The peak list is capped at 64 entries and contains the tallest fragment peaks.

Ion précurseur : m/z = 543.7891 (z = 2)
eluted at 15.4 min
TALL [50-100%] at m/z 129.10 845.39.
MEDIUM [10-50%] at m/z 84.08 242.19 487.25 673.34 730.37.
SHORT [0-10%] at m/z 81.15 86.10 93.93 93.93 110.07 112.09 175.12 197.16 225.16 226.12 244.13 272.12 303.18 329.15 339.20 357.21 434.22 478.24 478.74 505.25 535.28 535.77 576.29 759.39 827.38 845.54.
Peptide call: LKDGPAAMGAR
Probability correct: 0.99
Competing matches: none in contention
Mods: none | Calculated monoisotopic mass: 1085.5652 Da | Error: -1.4 ppm | Cleavages seen: 9 of 10 | Source protein: Amidohydrolase (Pden_3916, A1B8Y8) | Residues: 342-352 | Organism: Paracoccus denitrificans | Precursor neutral mass: 1085.564 Da | Order taken from the database: G9-A10
Ion assignments:
  84.08 imm K-NH3
  86.10 imm L/I
  112.09 imm R-NH3
  175.12 y(1)
  225.16 b(2)-NH3
  226.12 internal-GPA
  242.19 b(2)
  244.13 internal-KD
  303.18 y(3)
  339.20 b(3)-H2O
  357.21 b(3)
  434.22 y(4)
  478.24 y(10)-H2O++
  478.74 y(10)-NH3++
  487.25 y(10)++
  505.25 y(5)
  576.29 y(6)
  673.34 y(7)
  730.37 y(8)
  827.38 y(9)-H2O
  845.39 y(9)

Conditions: organism=Paracoccus denitrificans SD1. The sample was digested using trypsin. Which instrument and fragmentation? Orbitrap Exploris 480 and HCD.